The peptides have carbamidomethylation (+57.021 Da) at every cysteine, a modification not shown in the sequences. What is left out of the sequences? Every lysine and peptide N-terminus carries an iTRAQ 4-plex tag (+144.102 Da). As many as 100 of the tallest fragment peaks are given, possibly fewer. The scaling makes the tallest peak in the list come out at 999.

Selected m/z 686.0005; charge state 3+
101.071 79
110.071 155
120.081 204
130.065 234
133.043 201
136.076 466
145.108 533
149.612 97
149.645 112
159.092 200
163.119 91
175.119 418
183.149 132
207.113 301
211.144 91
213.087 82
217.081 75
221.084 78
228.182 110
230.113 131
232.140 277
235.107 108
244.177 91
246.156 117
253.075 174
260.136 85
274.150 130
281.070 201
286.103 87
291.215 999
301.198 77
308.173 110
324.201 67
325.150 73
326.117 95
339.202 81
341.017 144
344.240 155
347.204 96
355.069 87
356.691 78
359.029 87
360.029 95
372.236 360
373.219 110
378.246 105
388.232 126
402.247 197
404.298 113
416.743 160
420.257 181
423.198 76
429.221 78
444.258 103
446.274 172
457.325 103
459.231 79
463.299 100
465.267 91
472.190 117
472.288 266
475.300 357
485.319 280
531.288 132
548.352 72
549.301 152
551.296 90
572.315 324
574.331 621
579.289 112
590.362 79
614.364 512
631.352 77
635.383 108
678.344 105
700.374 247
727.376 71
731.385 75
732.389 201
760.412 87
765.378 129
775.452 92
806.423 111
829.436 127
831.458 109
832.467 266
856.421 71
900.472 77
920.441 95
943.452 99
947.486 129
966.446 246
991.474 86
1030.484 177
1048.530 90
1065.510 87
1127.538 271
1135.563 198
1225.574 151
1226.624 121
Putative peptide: TTVQWCAVSNSEEEK
Confidence: secure, 99%
Other candidates: none in contention
Mods: only the fixed ones | Cleavages seen: 13 of 14 | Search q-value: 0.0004 | Organism: Mus musculus | Neutral mass: 2054.980 Da | Specificity: one end was not made by the enzyme
Fragment matches: 291.22 -> y1 | 420.26 -> y2 | 549.30 -> y3 | 678.34 -> y4 | 765.38 -> y5 | 966.45 -> y7 | 1065.51 -> y8 | 246.16 -> b1 | 347.20 -> b2 | 446.27 -> b3 | 574.33 -> b4 | 760.41 -> b5 | 920.44 -> b6 | 991.47 -> b7 | 402.25 -> y2-H2O | 531.29 -> y3-H2O | 101.07 -> immonium Q | 133.04 -> immonium C(cam) | 159.09 -> immonium W | 145.11 -> intact tag

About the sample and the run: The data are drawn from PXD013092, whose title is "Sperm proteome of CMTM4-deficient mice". Organism: Mus musculus. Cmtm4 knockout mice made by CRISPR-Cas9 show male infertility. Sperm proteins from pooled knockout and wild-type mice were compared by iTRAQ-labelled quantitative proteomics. Experimental condition: material: sperm; itraq mix: Cmtm4 knockout and wild type. The digest was prepared with trypsin. Instrument | Q Exactive.